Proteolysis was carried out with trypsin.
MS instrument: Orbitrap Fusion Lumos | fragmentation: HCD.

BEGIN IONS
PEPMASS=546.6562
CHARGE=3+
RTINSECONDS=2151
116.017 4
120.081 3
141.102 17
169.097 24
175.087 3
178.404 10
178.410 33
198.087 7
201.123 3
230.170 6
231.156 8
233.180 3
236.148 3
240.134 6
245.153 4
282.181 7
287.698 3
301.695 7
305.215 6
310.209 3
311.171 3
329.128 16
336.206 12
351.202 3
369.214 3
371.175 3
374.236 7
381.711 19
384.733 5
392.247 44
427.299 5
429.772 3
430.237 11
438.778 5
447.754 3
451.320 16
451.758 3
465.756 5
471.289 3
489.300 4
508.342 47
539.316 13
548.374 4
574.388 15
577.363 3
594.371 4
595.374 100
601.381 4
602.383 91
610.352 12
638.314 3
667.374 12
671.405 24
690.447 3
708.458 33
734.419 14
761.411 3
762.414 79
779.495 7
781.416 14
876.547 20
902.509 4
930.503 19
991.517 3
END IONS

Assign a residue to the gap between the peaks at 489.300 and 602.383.
That is a gap of 113.083, so it matches leucine or isoleucine (L/I) (residue mass 113.084).

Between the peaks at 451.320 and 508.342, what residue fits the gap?
For a gap of 57.022, the match is glycine (G), with residue mass 57.021.

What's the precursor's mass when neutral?
In daltons, 1636.947, from (m/z − 1.00728) × 3.

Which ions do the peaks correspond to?
internal PA-CO: 141.102
internal PA: 169.097
internal LS: 201.123
internal PAL: 282.181
cleaved tag: 305.215
internal C(cam)PA: 329.128
internal PALS: 369.214
internal PIC(cam): 371.175
b1: 392.247
y6-H2O++: 429.772
y6++: 438.778
y1: 451.320
b2-H2O: 471.289
b2: 489.300
y2: 508.342
a3: 574.388
y3-H2O: 577.363
y3: 595.374
b3: 602.383
y4-H2O: 690.447
y4: 708.458
a4: 734.419
b4: 762.414
y5: 779.495
y6: 876.547
a6: 902.509
b6: 930.503

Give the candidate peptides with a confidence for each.
(tmtpro)-SPIC(cam)PALSGK(tmtpro)
Confidence: 0.99
Also possible: none

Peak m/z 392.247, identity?
m/z: 392.247 | Ion: b1 | Description: the first residue (S), charge 1+